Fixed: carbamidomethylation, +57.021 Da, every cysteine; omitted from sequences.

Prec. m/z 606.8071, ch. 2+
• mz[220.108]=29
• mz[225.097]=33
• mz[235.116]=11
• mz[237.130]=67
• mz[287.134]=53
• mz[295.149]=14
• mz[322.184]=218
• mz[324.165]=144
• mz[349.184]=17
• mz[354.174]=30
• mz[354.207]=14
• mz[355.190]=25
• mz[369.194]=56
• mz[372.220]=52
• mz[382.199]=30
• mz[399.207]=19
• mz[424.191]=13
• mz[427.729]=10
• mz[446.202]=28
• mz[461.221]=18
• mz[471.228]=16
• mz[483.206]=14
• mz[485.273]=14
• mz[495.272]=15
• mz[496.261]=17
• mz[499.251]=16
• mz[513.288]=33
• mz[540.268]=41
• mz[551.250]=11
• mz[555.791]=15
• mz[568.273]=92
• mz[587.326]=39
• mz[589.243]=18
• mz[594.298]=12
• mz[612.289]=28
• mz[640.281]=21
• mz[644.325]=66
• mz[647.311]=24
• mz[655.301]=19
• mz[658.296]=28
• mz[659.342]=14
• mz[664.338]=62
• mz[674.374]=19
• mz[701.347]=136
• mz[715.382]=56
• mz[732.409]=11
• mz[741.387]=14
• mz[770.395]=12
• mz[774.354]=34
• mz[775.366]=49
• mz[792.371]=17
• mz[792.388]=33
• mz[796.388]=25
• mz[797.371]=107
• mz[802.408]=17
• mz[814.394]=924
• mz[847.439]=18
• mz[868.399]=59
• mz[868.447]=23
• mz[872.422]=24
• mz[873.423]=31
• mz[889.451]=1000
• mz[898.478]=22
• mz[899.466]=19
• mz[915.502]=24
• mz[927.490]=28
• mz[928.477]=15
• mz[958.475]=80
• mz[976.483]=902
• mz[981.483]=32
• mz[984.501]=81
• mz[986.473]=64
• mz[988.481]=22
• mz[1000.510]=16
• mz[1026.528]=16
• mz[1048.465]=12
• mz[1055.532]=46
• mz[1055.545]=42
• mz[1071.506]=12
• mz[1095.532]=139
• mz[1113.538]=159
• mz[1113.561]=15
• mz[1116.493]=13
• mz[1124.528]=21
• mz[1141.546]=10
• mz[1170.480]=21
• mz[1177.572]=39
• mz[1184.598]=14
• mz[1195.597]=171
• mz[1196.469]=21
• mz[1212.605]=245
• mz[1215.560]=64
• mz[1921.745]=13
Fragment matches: 225.097: int(HS), 237.130: b2+, 322.184: y2+, 324.165: b3+, 354.174: int(PQQ), 568.273: int(PQQVD), 647.311: y5-NH3+, 664.338: y5+, 775.366: y6-NH3+, 792.388: y6+, 872.422: y7-NH3+, 873.423: b8-H2O+, 889.451: y7+, 958.475: y8-H2O+, 976.483: y8+, 1095.532: y9-H2O+, 1113.538: y9+, 1212.605: parent+
Possible sequences: {"VHSPQQVDFR": "99%"}
Modifications: none
Formula: C53H81N17O16
Precursor error: -4.2 ppm
Intensity explained: 51%
Bonds covered: 6 of 9
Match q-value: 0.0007
Species: Mus musculus
Precursor neutral mass: 1211.600 Da
Residues whose order the peaks leave open: Q6-D8, F9-R10

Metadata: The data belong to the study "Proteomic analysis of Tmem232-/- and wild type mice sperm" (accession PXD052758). The sample was taken from Mus musculus. The sample: material: sperm from caudal epididymis; time: 8 weeks old; multiplexed genotypes: Tmem232 knockout and wild type. Digestion of the proteins employed trypsin. Instrument: timsTOF Pro. Where isotope peaks gave a fragment's charge, it was converted to its singly charged m/z.